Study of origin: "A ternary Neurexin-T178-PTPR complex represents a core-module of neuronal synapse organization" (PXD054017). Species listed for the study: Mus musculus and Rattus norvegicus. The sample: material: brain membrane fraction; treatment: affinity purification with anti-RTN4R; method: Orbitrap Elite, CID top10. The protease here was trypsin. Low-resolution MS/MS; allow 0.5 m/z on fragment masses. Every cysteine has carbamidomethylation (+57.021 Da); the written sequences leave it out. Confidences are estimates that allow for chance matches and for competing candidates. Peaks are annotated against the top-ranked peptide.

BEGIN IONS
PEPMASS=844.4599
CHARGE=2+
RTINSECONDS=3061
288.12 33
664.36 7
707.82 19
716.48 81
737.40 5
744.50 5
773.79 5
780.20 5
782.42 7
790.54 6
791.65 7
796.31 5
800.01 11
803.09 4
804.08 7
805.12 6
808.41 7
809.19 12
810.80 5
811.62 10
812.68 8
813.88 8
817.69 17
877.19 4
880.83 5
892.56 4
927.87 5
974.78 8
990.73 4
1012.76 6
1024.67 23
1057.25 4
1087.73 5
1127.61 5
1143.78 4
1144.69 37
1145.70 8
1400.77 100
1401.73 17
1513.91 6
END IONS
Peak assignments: b14 = 1400.77; y14++ = 716.48; y2 = 288.12; y10 = 1024.67; b14 M+1 = 1401.73; b6 = 664.36; b15 = 1513.91; b7-NH3 = 744.50; b11 = 1087.73
Match: [Formyl]-VEPGPRPPGTAVVDLR - speculative, 35%; anything else - fair, 65%